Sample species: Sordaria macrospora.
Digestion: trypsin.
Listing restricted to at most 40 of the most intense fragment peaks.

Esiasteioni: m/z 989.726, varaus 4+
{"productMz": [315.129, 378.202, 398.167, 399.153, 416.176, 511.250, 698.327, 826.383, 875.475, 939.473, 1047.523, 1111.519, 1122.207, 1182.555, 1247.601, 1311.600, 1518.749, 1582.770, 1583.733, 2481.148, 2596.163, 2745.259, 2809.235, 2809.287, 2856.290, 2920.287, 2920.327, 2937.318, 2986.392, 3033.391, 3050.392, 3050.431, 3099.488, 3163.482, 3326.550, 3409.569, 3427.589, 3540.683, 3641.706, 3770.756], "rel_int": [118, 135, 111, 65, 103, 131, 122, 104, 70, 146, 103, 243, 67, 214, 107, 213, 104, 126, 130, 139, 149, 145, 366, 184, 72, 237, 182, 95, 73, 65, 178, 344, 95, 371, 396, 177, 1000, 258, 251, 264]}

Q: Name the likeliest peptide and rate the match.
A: GQETITYLLQGGVDHEDFAGNKGTIEAGDLQFM(ox)TAGR - 0.99

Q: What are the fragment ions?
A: 3427.589 is y32, 3326.550 is y31, 3163.482 is y30, 3050.431 is y29, 3770.756 is y35, 3540.683 is y33, 3641.706 is y34, 1111.519 is y10, 1182.555 is y11, 1311.600 is y12, 2809.287 is y27, 2920.327 is y28-NH3, 3409.569 is y32-H2O, 2596.163 is y24, 939.473 is y8, 2481.148 is y23, 378.202 is internal ITY, 511.250 is b5-H2O, 1582.770 is y15, 698.327 is y6, 315.129 is b3, 398.167 is b4-H2O, 1247.601 is y12-CH4SO, 826.383 is y7, 1518.749 is y15-CH4SO, 416.176 is b4, 1047.523 is y10-CH4SO, 2937.318 is y28, 3099.488 is y30-CH4SO, 875.475 is y8-CH4SO, 399.153 is b4-NH3, 3033.391 is y29-NH3

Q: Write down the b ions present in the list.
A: b3 and b4.

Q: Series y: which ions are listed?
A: y6, y7, y8, y10, y11, y12, y15, y23, y24, y27, y28, y29, y30, y31, y32, y33, y34 and y35.

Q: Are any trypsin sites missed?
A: 1 (after K22).